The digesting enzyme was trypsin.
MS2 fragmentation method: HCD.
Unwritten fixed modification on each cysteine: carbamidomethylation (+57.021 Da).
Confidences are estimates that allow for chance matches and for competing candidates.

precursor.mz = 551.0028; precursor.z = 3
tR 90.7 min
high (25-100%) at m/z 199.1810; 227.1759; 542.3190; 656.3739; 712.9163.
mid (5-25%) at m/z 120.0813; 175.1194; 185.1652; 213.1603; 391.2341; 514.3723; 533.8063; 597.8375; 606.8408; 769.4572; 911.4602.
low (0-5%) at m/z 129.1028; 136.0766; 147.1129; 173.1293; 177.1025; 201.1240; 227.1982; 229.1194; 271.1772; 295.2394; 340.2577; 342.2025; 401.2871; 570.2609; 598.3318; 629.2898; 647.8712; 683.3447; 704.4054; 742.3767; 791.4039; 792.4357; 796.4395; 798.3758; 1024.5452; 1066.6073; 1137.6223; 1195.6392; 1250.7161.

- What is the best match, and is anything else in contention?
  LLLVEPSRNDLLLR (near certain, 99%)

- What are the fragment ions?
  175.1194,y1 +R
401.2871,y3 +LL
514.3723,y4 +L
542.3190,y9++
606.8408,y10++ +E
656.3739,y11++ +V
712.9163,y12++ +L
769.4572,y13++ +L
227.1759,b2 +LL
340.2577,b3 +L
1137.6223,b10
1250.7161,b11 +L
271.1772,y2-NH3
1066.6073,y9-NH3
533.8063,y9-NH3++
1195.6392,y10-NH3
597.8375,y10-H2O++
598.3318,y10-NH3++
704.4054,y12-NH3++
199.1810,a2
185.1652,int LV-CO
201.1240,int VE-CO
213.1603,int LV
229.1194,int VE
342.2025,int LVE
570.2609,int PSRND
683.3447,int PSRNDL

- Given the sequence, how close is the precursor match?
  The calculated m/z comes out at 551.0016, for an error of +2.3 ppm.

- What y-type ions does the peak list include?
  y1, y3, y4, y9, y10, y11, y12 and y13.

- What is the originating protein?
  Origin recognition complex subunit 1 (ORC1, Q13415), residues 831 to 844.